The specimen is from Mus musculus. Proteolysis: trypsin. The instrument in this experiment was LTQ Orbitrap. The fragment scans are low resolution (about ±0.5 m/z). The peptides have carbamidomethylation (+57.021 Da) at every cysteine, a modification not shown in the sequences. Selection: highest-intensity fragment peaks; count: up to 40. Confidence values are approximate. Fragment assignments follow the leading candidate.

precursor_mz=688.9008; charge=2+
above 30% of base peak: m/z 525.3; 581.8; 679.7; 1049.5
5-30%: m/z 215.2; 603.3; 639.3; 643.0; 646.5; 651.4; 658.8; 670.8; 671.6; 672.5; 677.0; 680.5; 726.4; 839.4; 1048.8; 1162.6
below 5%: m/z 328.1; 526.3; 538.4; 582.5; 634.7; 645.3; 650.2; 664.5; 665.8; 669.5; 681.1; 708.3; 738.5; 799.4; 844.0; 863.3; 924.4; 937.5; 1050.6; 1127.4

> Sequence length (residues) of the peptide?
12 residues.

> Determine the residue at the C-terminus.
K, that is, lysine.

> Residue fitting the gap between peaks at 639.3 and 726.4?
The two peaks differ by 87.1; this matches serine (S), residue mass 87.0.

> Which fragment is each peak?
215.2 = b2, 328.1 = b3, 525.3 = y9^2, 538.4 = b5, 581.8 = y10^2, 639.3 = y5, 651.4 = b6, 679.7 = parent-18^2, 708.3 = y6-18, 726.4 = y6, 738.5 = b7, 839.4 = y7, 1049.5 = y9, 1050.6 = y9+i, 1162.6 = y10

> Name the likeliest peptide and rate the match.
TIIPLISQCTPK[Label:13C(6)]
Estimated probability: 0.99
Other contenders: n/a

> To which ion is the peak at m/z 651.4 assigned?
m/z 651.4 is labelled b6, which refers to the first 6 residues (TIIPLI), charge 1+.

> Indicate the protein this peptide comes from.
Malate dehydrogenase, mitochondrial (Mdh2, P08249), residues 204 to 215.